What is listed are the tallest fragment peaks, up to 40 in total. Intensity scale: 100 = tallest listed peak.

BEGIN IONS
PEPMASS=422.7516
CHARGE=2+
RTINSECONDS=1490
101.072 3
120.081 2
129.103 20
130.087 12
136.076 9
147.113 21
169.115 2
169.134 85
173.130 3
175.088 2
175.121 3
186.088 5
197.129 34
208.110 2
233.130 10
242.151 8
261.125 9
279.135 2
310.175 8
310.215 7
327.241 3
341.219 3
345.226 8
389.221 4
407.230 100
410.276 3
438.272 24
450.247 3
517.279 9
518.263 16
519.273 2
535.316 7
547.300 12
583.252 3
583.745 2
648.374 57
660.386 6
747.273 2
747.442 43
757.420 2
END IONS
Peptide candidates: {"PVLQPYK": "secure, 99%"}
Modified residues: none
Molecular formula: C41H65N9O10
Calculated monoisotopic mass: 843.4854 Da
Precursor error: +3.8 ppm
Cleavage: one end was not made by the enzyme
Fragment ions: 101.072 = imm. Q, 129.103 = y1-H2O, 130.087 = y1-NH3, 136.076 = imm. Y, 147.113 = y1, 169.134 = a2, 197.129 = b2, 233.130 = PY-CO internal, 242.151 = LQ internal, 261.125 = PY internal, 310.175 = y2, 310.215 = b3, 341.219 = VLQ internal, 389.221 = y3-H2O, 407.230 = y3, 410.276 = a4, 438.272 = b4, 517.279 = y4-H2O, 518.263 = y4-NH3, 648.374 = y5, 747.442 = y6

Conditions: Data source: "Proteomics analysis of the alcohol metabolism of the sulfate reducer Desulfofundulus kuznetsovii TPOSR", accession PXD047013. Sample organism: Desulfofundulus sp. TPOSR. Experimental condition: strain: TPOSR (DSM 110707); genome: GCF_011393055.1; material: cells; treatment: lactate (20 mM) as electron donor; time: mid-exponential phase. Enzyme used for proteolysis: trypsin. Spectra from Orbitrap Exploris 480, fragmentation method HCD.